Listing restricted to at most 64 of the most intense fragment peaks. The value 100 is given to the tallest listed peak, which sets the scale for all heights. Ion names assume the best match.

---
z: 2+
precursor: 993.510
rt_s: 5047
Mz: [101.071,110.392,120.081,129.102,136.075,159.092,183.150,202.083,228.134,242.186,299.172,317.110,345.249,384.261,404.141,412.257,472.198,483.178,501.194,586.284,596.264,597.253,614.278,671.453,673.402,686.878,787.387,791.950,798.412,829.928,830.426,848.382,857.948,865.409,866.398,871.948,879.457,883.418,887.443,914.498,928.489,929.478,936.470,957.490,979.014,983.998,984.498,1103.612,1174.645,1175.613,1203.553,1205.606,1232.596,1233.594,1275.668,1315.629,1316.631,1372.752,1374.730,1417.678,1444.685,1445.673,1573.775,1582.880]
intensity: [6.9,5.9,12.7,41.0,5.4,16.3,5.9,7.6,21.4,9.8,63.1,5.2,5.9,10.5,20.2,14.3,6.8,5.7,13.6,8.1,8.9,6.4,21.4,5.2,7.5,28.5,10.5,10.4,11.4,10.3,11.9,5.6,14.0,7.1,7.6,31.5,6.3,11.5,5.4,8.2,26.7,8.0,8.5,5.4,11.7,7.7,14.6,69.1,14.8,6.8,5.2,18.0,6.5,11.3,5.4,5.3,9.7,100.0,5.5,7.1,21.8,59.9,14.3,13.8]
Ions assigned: y14 at 1372.752, y11 at 1103.612, y1-H2O at 129.102, y14^2+ at 686.878, int. VAG at 228.134, b6 at 614.278, b4 at 404.141, y12 at 1174.645, p-H2O^2+ at 984.498, y16 at 1582.880, b5 at 501.194, b9 at 883.418, y16^2+ at 791.950, b6-H2O at 596.264, a6 at 586.284, b9-NH3 at 866.398, b2 at 202.083, b9-H2O at 865.409, b6-NH3 at 597.253, y3 at 345.249, b5-H2O at 483.178, Y immonium at 136.075, y7 at 671.453, b3 at 317.110
Peptide: NSDSPLPTAPGYDVAGVVVK
Confidence in the match: highly likely
Alternative assignments: n/a
Mods: none; Calculated mass: 1985.0106 Da; Backbone bonds with an ion: 9 of 19; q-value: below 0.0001

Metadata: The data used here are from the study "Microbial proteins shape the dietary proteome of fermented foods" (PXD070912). Recorded for this sample: material: tempeh; extract: SDS lysate, S-Trap tryptic peptides. Digest: trypsin. Fragmentation: HCD; instrument: Orbitrap Exploris 480.